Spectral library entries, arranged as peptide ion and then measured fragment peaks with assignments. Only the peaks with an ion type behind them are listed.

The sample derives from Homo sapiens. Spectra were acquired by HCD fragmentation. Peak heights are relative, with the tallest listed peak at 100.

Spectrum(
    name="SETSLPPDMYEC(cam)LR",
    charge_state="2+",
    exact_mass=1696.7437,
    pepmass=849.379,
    mz=[1180.509, 590.758, 217.081, 387.150, 1083.459, 871.375, 542.232, 318.128, 189.086, 986.403, 300.118, 500.234, 1163.486, 175.118, 448.232, 405.159, 213.086, 740.337, 201.123, 136.075, 1293.595, 1380.622, 173.128, 310.139],
    intensity=[100, 59, 27, 19, 15, 13, 9, 9, 8, 8, 7, 7, 5, 5, 4, 4, 3, 3, 3, 3, 3, 2, 2, 2],
    ann=["y9", "y9^2", "b2", "b4-18", "y8", "y6", "y8^2", "b3", "a2", "y7", "b3-18", "b5-18", "y9-17", "y1", "y3", "b4", "PD internal", "y5", "SL internal", "Imm-Y", "y10", "y11", "SL-28 internal", "PPD internal"]
)
Estimated confidence: 99%

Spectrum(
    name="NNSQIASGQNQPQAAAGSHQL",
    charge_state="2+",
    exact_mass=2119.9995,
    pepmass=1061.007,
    mz=[979.494, 229.093, 444.183, 683.346, 426.173, 612.310, 1493.704, 754.382, 541.273, 316.125, 557.268, 298.114, 1090.521, 397.218, 216.098, 427.156, 882.401, 299.098, 330.139, 212.066, 368.193, 737.361, 226.118, 282.118, 539.256],
    intensity=[100, 66, 46, 41, 41, 37, 33, 31, 29, 26, 24, 24, 22, 18, 16, 16, 14, 13, 13, 13, 10, 10, 10, 9, 7],
    ann=["y10", "b2", "b4", "y7", "b4-18", "y6", "y15", "y8", "y5", "b3", "b5", "b3-18", "y11-17", "y3", "SQ internal", "b4-17", "b9-18", "b3-17", "NSQ internal", "b2-17", "PQAA internal", "y8-17", "QP internal", "GSH internal", "b5-18"]
)
Estimated confidence: 99%

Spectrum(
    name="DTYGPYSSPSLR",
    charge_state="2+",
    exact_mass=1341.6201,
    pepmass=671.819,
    mz=[136.076, 963.490, 906.469, 646.352, 453.738, 175.119, 559.320, 809.417, 189.087, 472.288, 362.135, 233.129, 217.082, 1126.559, 155.082, 201.123, 482.247, 199.071, 261.123, 183.113, 127.087, 318.144, 437.167, 221.092, 175.071],
    intensity=[100, 77, 61, 51, 34, 25, 21, 21, 18, 17, 15, 15, 14, 14, 12, 8, 7, 7, 6, 6, 6, 6, 5, 5, 4],
    ann=["Imm-Y", "y9", "y8", "y6", "y8^2", "y1", "y5", "y7", "a2", "y4", "b3-18", "PY-28 internal", "b2", "y10", "GP internal", "SL internal", "y9^2", "b2-18", "PY internal", "SL-18 internal", "GP-28 internal", "YGP internal", "b4", "YG internal", "SS internal"]
)
Estimated confidence: 99%

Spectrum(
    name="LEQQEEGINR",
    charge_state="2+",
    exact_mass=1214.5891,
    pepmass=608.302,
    mz=[845.412, 478.234, 717.353, 215.139, 459.268, 973.471, 588.311, 101.071, 243.134, 240.098, 289.162, 956.446, 175.119, 371.192, 828.387, 102.056, 1102.513, 257.125, 368.156, 258.109, 955.459, 241.082, 1084.500, 402.246, 827.404, 272.135, 487.238, 699.341, 259.093, 414.204, 571.285, 386.168],
    intensity=[100, 100, 98, 97, 76, 75, 65, 59, 52, 49, 47, 43, 29, 27, 22, 19, 19, 18, 16, 16, 15, 11, 11, 10, 9, 9, 9, 8, 8, 8, 8, 4],
    ann=["y7", "y8-18^2", "y6", "a2", "y4", "y8", "y5", "Imm-Q", "b2", "EQ-18 internal", "y2", "y8-17", "y1", "b3", "y7-17", "Imm-E", "y9", "QQ internal", "EQQ-18 internal", "EQ internal", "y8-18", "EE-18 internal", "y9-18", "y3", "y7-18", "y2-17", "y8^2", "y6-18", "EE internal", "y7-18^2", "y5-17", "EQQ internal"]
)
Estimated confidence: 99%

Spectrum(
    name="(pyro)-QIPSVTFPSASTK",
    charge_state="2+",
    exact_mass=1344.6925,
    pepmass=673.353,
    mz=[590.315, 838.432, 737.384, 185.092, 167.082, 561.296, 1024.533, 266.150, 937.501, 157.097, 391.198, 385.209, 284.161, 335.193, 322.176, 197.129, 490.267, 572.305, 120.081, 552.291, 201.124, 406.230, 217.134, 147.113, 409.209, 493.263, 129.103, 532.279, 609.328, 248.161, 1006.522, 343.162, 820.423, 719.374, 245.129, 130.086, 238.119, 256.130],
    intensity=[100, 95, 46, 45, 38, 33, 32, 29, 25, 22, 19, 16, 15, 11, 10, 10, 8, 7, 7, 7, 6, 6, 6, 6, 6, 5, 5, 5, 5, 4, 4, 4, 4, 3, 3, 3, 3, 3],
    ann=["y6", "y8", "y7", "PS internal", "PS-18 internal", "y11^2", "y10", "PSV-18 internal", "y9", "PS-28 internal", "b4-18", "PSVT internal", "PSV internal", "y3", "b3", "a2", "b5-18", "y6-18", "Imm-F", "y11-18^2", "VT internal", "y4", "FP-28 internal", "y1", "b4", "y5", "y1-18", "PSVTF internal", "b6", "y2", "y10-18", "PSAS internal", "y8-18", "y7-18", "FP internal", "y1-17", "PSA-18 internal", "PSA internal"]
)
Estimated confidence: 99%